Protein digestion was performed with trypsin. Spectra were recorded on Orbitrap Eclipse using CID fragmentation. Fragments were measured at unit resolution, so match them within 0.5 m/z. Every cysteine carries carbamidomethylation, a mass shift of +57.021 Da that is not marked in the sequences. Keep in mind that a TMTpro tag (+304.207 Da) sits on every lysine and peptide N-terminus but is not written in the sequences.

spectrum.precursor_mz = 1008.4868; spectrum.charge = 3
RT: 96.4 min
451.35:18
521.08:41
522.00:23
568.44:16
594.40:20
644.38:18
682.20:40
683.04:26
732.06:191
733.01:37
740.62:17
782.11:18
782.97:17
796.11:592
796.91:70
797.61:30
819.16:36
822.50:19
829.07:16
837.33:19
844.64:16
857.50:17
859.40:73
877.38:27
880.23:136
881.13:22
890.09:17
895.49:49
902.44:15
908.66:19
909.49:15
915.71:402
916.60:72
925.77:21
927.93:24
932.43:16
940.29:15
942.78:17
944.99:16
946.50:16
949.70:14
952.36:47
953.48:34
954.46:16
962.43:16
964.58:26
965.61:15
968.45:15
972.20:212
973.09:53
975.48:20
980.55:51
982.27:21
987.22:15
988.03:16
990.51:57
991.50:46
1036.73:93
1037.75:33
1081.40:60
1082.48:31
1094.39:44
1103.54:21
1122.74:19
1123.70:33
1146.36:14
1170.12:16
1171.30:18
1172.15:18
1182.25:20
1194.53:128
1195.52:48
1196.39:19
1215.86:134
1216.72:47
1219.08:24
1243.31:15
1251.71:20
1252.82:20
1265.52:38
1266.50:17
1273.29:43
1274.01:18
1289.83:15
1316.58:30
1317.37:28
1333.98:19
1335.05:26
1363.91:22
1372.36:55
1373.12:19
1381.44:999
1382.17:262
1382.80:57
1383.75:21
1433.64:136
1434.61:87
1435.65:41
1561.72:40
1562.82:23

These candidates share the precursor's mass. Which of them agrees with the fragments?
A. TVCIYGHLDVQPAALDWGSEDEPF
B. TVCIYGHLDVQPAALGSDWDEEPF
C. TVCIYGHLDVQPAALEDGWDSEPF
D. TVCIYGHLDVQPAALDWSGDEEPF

C, TVCIYGHLDVQPAALEDGWDSEPF. Matched fragment ions of the b and y series: 18 for A, 20 for B, 25 for C and 20 for D.

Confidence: 0.99
Interpreted peaks:
- y5, 594.40
- y8 +DGW, 952.36
- y9 +E, 1081.40
- y10 +L, 1194.53
- y11 +A, 1265.52
- y13 +PA, 1433.64
- y14 +Q, 1561.72
- y20++, 1123.70
- b10++, 732.06
- b11++ +Q, 796.11
- b13++ +PA, 880.23
- b14++ +A, 915.71
- b15++ +L, 972.20
- b16++ +E, 1036.73
- b19++ +DGW, 1215.86
- b20++ +D, 1273.29
- b21++ +S, 1316.58
- b22++ +E, 1381.44
- b6-H2O, 980.55
- y8 iso1, 953.48
- y9 iso1, 1082.48
- y10 iso1, 1195.52
- y11 iso1, 1266.50
- y13 iso1, 1434.61
- y14 iso1, 1562.82